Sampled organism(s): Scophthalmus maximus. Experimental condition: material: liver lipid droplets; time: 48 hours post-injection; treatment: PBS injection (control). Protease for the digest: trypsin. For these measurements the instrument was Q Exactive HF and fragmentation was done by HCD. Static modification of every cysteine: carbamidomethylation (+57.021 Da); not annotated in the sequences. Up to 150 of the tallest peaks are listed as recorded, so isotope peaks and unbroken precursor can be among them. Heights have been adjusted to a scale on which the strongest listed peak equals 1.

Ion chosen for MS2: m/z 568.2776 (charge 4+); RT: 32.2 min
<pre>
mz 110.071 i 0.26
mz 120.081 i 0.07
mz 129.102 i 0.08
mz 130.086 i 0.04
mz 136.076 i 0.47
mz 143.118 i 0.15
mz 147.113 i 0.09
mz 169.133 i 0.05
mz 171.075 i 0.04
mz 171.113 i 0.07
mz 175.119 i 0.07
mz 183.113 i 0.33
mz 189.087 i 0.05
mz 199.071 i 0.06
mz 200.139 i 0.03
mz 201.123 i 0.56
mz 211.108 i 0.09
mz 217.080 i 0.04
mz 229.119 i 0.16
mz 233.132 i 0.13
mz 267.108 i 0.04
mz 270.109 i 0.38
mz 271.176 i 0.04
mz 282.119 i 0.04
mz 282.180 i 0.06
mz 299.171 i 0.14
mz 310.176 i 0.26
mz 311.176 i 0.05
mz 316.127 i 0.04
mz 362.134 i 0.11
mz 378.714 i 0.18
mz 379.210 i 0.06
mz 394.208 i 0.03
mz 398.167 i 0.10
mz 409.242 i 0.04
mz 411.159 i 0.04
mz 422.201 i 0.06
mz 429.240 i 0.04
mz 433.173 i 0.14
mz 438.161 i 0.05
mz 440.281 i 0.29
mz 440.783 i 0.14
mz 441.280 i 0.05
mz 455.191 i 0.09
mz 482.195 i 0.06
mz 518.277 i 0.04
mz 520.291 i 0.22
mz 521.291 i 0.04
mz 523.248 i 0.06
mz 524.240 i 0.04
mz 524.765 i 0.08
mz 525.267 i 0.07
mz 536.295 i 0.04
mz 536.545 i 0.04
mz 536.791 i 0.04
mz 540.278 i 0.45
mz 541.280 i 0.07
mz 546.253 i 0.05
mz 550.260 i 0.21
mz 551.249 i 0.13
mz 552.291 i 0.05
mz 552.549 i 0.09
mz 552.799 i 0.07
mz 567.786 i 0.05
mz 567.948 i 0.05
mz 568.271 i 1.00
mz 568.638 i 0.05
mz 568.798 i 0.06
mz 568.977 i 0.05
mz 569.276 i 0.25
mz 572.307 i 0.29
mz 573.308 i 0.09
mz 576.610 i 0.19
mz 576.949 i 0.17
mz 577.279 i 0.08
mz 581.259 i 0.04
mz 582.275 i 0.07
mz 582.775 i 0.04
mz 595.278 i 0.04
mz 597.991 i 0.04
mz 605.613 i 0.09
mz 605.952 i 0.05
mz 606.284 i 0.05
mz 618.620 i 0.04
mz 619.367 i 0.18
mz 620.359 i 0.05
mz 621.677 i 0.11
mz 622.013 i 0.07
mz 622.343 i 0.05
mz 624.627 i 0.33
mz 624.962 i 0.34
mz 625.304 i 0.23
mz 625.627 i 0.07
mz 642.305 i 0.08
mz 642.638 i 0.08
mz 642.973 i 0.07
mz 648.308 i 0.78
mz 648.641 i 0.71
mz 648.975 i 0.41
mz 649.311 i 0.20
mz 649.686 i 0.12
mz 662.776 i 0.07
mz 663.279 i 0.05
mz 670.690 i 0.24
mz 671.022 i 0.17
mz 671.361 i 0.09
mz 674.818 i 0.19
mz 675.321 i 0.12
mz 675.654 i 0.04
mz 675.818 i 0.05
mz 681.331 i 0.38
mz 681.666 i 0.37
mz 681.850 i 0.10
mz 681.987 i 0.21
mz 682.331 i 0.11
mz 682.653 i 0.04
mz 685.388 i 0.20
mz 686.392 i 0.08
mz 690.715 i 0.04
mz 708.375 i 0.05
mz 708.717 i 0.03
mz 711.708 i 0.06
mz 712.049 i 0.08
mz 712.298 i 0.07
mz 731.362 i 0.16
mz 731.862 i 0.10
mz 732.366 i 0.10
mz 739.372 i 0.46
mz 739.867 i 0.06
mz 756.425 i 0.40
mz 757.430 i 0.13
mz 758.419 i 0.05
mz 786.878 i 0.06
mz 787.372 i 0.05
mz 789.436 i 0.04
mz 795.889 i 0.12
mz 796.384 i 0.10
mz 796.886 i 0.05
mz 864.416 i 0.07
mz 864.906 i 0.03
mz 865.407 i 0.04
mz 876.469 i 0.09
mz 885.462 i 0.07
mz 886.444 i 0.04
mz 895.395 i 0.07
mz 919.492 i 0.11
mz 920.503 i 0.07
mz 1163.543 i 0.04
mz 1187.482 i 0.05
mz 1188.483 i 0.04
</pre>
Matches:
1) EVVAGSHELGQDYEHVTMLR	secure
Monoisotopic mass: 2269.0797 Da | Precursor error: +0.7 ppm | Share of listed intensity explained: 47% | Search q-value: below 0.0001 | Measured neutral mass: 2269.081 Da
Matched peaks: H immonium (110.071); Y immonium (136.076); internal VA-CO (143.118); internal VA (171.113); y1 (175.119); a2 (201.123); b2-H2O (211.108); b2 (229.119); internal HE (267.108); y2-NH3 (271.176); internal GSH (282.119); internal LGQ (299.171); b3-H2O (310.176); y6²⁺ (378.714); internal GSHE (411.159); y4 (520.291); y4 13C (521.291); y8²⁺ (524.765); y8²⁺ 13C (525.267); b15³⁺ (551.249); y14³⁺ (576.610); y14³⁺ 13C (576.949); y14³⁺ 13C2 (577.279); y9²⁺ (582.275); y9²⁺ 13C (582.775); y5 (619.367); y16³⁺ (624.627); y16³⁺ 13C (624.962); y17³⁺ (648.308); y17³⁺ 13C (648.641); y17³⁺ 13C2 (648.975); y17³⁺ 13C3 (649.311); y11²⁺ (674.818); y11²⁺ 13C (675.321); y11²⁺ 13C2 (675.818); y18³⁺ (681.331); y18³⁺ 13C (681.666); y12²⁺ (731.362); y12²⁺ 13C (731.862); y12²⁺ 13C2 (732.366); y6 (756.425); y6 13C (757.430); y13-H2O²⁺ (786.878); y13²⁺ (795.889); y13²⁺ 13C (796.384); y13²⁺ 13C2 (796.886); y14²⁺ (864.416); y7 (885.462); y9 (1163.543)
Apparently also in the isolation window: ESYAIYVYK, 2+, precursor 568.29. Ions: y1 (147.113); b2 (217.080); y3 (409.242); y4 (572.307); y5 (685.388); y7 (919.492)